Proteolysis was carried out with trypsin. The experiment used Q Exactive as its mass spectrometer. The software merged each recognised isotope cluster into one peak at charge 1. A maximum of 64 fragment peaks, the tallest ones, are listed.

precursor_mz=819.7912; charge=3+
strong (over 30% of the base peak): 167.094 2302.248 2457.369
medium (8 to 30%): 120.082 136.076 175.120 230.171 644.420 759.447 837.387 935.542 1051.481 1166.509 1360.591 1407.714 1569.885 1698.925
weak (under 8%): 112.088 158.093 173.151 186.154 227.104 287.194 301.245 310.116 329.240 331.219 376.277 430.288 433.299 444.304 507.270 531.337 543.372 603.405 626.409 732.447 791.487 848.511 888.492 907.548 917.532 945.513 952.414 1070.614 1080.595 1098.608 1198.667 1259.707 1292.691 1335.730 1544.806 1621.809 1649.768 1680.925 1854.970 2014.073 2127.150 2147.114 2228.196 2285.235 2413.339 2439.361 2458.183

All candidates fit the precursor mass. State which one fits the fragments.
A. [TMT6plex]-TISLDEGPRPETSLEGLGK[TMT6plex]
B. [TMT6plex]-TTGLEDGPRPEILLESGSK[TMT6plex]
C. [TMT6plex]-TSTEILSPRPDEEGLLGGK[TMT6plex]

Answer: A, [TMT6plex]-TISLDEGPRPETSLEGLGK[TMT6plex].

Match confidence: 99%
Fragment ions: 376.277 = y1; 433.299 = y2; 603.405 = y4; 732.447 = y5; 1259.707 = y10; 1569.885 = y13; 1698.925 = y14; 2014.073 = y17; 2127.150 = y18; 331.219 = b1; 444.304 = b2; 531.337 = b3; 644.420 = b4; 759.447 = b5; 888.492 = b6; 945.513 = b7; 1198.667 = b9; 1854.970 = b15; 1680.925 = y14-18; 626.409 = b4-18; 2457.369 = parent; 112.088 = immonium R-17; 230.171 = tag ion